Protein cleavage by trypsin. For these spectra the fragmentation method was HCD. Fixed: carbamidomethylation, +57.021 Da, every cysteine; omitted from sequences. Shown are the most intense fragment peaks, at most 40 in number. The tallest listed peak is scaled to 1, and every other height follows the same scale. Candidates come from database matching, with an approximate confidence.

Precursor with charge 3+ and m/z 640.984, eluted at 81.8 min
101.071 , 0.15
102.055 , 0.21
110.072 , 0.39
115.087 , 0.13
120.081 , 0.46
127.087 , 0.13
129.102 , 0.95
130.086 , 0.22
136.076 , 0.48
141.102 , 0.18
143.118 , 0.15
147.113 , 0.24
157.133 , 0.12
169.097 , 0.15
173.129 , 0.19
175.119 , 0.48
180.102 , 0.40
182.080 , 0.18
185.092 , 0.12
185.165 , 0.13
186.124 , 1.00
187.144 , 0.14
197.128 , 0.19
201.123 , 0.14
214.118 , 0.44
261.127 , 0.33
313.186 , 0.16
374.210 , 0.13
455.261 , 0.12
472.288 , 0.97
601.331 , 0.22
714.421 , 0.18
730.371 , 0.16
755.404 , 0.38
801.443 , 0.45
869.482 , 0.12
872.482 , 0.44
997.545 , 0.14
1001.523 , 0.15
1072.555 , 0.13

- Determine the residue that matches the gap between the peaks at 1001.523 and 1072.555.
  Difference 71.032, in line with alanine (A) (residue mass 71.037).

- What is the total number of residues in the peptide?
  19 amino acid residues.

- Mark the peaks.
  immonium E	102.055
int(SL-CO)	173.129
y1+	175.119
int(PS)	185.092
a2+	186.124
int(SL)	201.123
b2+	214.118
b3+	313.186
y4-NH3+	455.261
y4+	472.288
y5+	601.331
y7+	801.443
y8+	872.482
y9+	1001.523
y10+	1072.555

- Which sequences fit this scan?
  {"NVVSTGSGM[Oxidation]AEASLEPSIR": 0.99}

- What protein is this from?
  G-protein coupled receptor 176 (GPR176, Q14439), residues 346 to 364.